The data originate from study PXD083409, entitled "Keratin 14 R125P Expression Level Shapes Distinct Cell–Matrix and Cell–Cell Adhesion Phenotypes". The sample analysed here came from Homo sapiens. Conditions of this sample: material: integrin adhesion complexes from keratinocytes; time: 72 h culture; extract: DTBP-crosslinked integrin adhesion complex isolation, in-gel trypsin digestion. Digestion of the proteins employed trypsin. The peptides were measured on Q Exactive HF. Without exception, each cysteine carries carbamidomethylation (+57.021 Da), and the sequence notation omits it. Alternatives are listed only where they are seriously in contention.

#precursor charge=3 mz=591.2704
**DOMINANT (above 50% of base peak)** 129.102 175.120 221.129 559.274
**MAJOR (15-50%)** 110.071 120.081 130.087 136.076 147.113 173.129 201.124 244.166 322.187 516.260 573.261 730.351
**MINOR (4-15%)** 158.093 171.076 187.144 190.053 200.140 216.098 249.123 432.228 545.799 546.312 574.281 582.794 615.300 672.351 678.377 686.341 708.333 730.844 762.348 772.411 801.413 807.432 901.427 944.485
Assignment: TFTEM[+15.9949]DSHEEKVFR
P(correct): 90%
Molecular formula: C76H114N20O27S
Precursor error: +0.6 ppm
Share of listed intensity explained: 32%
Cleavages seen: 6 of 13
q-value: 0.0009
Ion assignments: 175.120 (y1), 322.187 (y2), 807.432 (y6), 944.485 (y7), 516.260 (y8 2+), 762.348 (y12 2+), 249.123 (b2), 158.093 (y1-NH3), 221.129 (a2), 110.071 (imm. H), 120.081 (imm. F)